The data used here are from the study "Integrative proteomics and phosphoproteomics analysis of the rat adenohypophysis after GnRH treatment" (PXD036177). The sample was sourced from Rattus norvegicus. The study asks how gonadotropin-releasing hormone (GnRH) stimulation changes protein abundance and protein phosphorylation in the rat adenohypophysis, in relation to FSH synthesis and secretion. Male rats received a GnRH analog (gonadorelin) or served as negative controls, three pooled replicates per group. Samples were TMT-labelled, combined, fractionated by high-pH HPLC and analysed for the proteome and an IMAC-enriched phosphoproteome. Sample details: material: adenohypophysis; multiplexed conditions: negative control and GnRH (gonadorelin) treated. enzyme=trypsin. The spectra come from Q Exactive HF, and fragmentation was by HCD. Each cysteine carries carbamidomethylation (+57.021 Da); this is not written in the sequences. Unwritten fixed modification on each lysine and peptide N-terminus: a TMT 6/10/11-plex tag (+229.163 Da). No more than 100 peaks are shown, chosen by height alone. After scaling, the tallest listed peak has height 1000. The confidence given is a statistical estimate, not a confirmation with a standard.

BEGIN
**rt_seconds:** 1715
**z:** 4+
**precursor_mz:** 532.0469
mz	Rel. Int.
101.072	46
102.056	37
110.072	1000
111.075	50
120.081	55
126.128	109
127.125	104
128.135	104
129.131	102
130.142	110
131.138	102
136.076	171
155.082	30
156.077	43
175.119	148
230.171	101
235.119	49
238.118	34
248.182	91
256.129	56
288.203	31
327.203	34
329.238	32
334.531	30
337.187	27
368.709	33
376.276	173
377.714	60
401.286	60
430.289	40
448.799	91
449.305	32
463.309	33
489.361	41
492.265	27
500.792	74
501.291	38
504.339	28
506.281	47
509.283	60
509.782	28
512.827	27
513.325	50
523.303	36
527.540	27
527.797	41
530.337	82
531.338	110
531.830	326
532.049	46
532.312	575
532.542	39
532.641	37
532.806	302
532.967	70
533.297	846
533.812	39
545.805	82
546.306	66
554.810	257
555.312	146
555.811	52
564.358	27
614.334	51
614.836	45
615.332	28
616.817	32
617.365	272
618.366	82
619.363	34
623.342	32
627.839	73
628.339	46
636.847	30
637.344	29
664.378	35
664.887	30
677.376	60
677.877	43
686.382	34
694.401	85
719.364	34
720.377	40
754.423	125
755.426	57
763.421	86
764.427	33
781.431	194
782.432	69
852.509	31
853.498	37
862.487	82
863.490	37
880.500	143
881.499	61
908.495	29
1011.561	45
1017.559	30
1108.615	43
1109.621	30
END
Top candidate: VTTYSVHPGTVHSELIR
Estimated probability: 99%
Modifications: only the fixed ones | Elemental formula: C92[13C]4H154N25[15N]O28 | Theoretical neutral mass: 2124.1530 Da | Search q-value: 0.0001 | Precursor neutral mass: 2124.158 Da
Fragment ions: 175.119 y1, 288.203 y2, 401.286 y3, 530.337 y4, 617.365 y5, 754.423 y6, 377.714 y6 2+, 853.498 y7, 1011.561 y9, 506.281 y9 2+, 1108.615 y10, 554.810 y10 2+, 623.342 y11 2+, 329.238 b1, 430.289 b2, 694.401 b4, 781.431 b5, 880.500 b6, 1017.559 b7, 509.283 b7 2+, 636.847 b10 2+, 686.382 b11 2+, 368.709 y6-H2O 2+, 545.805 y10-H2O 2+, 614.334 y11-H2O 2+, 513.325 b3-H2O, 763.421 b5-H2O, 862.487 b6-H2O, 627.839 b10-H2O 2+, 677.376 b11-H2O 2+, 852.509 a6, 527.540 precursor-H2O 4+, 527.797 precursor-NH3 4+, 532.049 precursor 4+, 155.082 internal-PG, 235.119 internal-HP, 238.118 internal-PGT-H2O, 256.129 internal-PGT, 102.056 E immonium, 110.072 H immonium, 136.076 Y immonium, 230.171 intact tag, 126.128 reporter ion, 127.125 reporter ion, 128.135 reporter ion, 129.131 reporter ion, 130.142 reporter ion, 131.138 reporter ion, 111.075 H immonium isotope, 509.782 b7 2+ isotope, 546.306 y10-H2O 2+ isotope, 555.312 y10 2+ isotope, 555.811 y10 2+ 2nd isotope, 614.836 y11-H2O 2+ isotope, 615.332 y11-H2O 2+ 2nd isotope, 618.366 y5 isotope, 628.339 b10-H2O 2+ isotope, 637.344 b10 2+ isotope, 677.877 b11-H2O 2+ isotope, 755.426 y6 isotope, 764.427 b5-H2O isotope, 782.432 b5 isotope, 863.490 b6-H2O isotope, 881.499 b6 isotope, 1109.621 y10 isotope